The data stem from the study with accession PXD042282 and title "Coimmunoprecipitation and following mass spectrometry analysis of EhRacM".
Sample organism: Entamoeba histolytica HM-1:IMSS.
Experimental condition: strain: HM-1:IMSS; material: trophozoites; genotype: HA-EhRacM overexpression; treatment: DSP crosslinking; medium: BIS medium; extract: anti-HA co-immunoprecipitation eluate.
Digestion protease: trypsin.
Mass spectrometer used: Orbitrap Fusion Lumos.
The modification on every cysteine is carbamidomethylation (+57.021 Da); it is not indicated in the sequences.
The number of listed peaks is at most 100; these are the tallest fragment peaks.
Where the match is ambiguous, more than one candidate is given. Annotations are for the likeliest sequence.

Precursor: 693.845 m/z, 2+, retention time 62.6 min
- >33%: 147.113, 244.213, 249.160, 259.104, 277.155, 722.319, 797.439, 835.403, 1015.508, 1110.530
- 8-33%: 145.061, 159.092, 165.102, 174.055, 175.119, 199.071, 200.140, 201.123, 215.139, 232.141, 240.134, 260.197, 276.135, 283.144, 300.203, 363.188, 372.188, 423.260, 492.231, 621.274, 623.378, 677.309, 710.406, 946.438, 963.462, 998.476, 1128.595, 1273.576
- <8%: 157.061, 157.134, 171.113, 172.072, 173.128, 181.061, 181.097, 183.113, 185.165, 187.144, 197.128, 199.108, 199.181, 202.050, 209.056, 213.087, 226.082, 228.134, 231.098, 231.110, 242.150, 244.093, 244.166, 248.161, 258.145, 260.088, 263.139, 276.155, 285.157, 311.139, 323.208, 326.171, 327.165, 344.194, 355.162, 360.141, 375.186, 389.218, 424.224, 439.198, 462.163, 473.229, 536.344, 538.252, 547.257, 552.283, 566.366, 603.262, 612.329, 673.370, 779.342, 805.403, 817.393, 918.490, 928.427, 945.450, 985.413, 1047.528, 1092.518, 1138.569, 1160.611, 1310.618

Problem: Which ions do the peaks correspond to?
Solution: 147.113 is y1; 187.144 is int. LT-CO; 197.128 is int. LT-H2O; 213.087 is int. TE-H2O; 215.139 is int. LT; 231.098 is int. TE; 242.150 is int. QL; 249.160 is a2; 258.145 is y2-H2O; 276.135 is int. FQ; 276.155 is y2; 277.155 is b2; 311.139 is y5++; 360.141 is int. TEE; 363.188 is y3; 389.218 is int. FQL; 424.224 is b3; 439.198 is int. YFQ; 473.229 is y8-H2O++; 492.231 is y4; 547.257 is y9-NH3++; 552.283 is b4; 603.262 is y5-H2O; 621.274 is y5; 722.319 is y6; 817.393 is y7-H2O; 835.403 is y7; 945.450 is y8-H2O; 946.438 is y8-NH3; 963.462 is y8; 1092.518 is y9-H2O; 1110.530 is y9

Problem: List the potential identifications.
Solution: LYFQLTEESEK (confident, 99%)